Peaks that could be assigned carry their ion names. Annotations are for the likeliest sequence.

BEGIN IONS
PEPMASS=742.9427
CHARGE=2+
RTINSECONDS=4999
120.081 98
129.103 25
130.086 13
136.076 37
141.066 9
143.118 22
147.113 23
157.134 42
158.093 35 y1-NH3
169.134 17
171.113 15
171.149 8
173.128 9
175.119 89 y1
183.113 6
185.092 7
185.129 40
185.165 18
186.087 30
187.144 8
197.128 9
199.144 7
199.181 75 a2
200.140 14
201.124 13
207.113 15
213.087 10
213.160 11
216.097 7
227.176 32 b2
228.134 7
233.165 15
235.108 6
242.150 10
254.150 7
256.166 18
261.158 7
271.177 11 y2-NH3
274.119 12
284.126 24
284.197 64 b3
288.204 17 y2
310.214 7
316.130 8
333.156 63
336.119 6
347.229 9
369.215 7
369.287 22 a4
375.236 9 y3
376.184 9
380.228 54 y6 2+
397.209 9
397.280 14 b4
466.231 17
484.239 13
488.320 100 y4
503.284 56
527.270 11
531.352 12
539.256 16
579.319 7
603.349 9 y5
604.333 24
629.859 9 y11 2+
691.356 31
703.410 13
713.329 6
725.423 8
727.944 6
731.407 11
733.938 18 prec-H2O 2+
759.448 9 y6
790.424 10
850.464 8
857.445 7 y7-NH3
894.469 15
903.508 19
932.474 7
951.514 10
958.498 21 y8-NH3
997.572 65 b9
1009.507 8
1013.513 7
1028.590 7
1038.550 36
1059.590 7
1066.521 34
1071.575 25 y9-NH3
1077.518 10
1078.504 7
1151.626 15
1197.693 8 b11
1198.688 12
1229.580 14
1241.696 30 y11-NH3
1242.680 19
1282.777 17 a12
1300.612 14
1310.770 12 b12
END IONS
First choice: IIGILTDRDISIR
Estimated probability: 0.99
Modifications: none | Matched intensity: 38% | Bonds covered: 9 of 12 | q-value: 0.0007 | Residues whose order the peaks leave open: L5-D7

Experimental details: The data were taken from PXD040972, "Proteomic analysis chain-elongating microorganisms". Experimental condition: organism: Clostridium kluyveri-dominated enrichment culture; material: cell pellet; medium: mineral medium. Enzymatic digestion was performed using trypsin. Acquisition details: instrument Q Exactive, fragmentation HCD.